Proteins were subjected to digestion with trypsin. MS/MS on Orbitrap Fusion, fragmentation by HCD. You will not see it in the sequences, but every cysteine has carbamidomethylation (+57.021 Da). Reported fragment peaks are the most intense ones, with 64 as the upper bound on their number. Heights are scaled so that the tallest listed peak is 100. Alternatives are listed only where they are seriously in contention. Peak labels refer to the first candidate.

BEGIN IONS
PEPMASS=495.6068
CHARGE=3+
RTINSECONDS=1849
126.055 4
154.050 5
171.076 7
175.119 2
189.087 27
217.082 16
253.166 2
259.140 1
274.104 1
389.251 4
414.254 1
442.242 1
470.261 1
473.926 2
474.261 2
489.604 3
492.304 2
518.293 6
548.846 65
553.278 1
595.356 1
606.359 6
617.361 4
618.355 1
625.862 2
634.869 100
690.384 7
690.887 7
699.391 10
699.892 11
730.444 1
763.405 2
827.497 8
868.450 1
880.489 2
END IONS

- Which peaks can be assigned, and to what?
  y1 (175.119) | a2 (189.087) | b2 (217.082) | y2-NH3 (259.140) | b3 (274.104) | y3 (389.251) | y7^2+ (414.254) | internal GDLR (442.242) | precursor-H2O^3+ (489.604) | y8^2+ (492.304) | y4 (518.293) | y9^2+ (548.846) | y10^2+ (606.359) | y5 (617.361) | y11-H2O^2+ (625.862) | y11^2+ (634.869) | y12-H2O^2+ (690.384) | y12-H2O^2+ iso1 (690.887) | y12^2+ (699.391) | y12^2+ iso1 (699.892) | y6 (730.444) | y7 (827.497) | b8 (868.450)

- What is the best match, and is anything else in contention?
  {"SEGDLRPLVELTR": "very strong, 99%"}

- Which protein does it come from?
  Cobalt-precorrin-5B C(1)-methyltransferase (cbiD, A0A0D8FYE3), residues 304 to 316.

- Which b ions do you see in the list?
  b2, b3 and b8.

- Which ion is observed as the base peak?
  m/z 634.869: y11^2+, the last 11 residues (GDLRPLVELTR), charge 2+.

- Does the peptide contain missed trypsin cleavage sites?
  No site was missed.